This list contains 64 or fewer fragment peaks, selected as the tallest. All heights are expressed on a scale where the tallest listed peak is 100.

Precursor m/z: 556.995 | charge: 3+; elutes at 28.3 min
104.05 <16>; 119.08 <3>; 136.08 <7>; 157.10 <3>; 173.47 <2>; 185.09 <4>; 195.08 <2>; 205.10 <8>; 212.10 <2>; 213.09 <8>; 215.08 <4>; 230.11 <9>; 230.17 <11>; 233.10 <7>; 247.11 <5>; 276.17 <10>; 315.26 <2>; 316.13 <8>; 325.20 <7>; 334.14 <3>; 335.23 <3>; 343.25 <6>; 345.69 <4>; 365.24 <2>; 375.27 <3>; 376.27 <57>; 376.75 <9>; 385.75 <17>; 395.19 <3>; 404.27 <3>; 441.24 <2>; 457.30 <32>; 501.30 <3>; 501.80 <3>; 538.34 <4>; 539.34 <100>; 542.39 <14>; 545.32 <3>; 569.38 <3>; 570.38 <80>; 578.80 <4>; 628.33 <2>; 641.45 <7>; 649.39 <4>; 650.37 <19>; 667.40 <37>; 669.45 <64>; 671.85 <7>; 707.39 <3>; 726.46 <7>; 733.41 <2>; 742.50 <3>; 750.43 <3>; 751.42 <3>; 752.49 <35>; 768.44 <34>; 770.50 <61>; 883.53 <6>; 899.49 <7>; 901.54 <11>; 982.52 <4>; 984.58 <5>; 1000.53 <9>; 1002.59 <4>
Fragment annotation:
- 539.34: y2
- 570.38: b3
- 669.45: b4
- 770.50: b5
- 376.27: y1
- 667.40: y3
- 752.49: b5-H2O
- 768.44: y4
- 457.30: b2
- 650.37: y3-NH3
- 104.05: imm M
- 542.39: a3
- 230.17: tag ion
- 901.54: b6
- 230.11: int(TQ)
- 1000.53: y6
- 205.10: int(TM-CO)
- 316.13: int(TMT-H2O)
- 136.08: imm Y
- 233.10: int(TM)
- 899.49: y5
- 641.45: a4
- 343.25: b1
- 883.53: b6-H2O
- 984.58: b7-H2O
- 649.39: y3-H2O
- 1002.59: b7
- 215.08: int(TM-H2O)
- 982.52: y6-H2O
- 751.42: y4-NH3
- 334.14: int(TMT)
- 742.50: a5
- 750.43: y4-H2O
- 212.10: int(TQ-H2O)
- 441.24: y5-H2O++
- 315.26: a1
Proposed peptides:
1) (tmt)-INLVTMTQYK(tmt)	99%
Calculated monoisotopic mass: 1667.9686 Da | Residues whose order the peaks leave open: none

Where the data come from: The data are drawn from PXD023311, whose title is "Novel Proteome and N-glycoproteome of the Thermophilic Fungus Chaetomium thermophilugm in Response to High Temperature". The sample was obtained from Thermochaetoides thermophila. Peptides were generated by digestion with trypsin. Setup: Q Exactive Plus, HCD.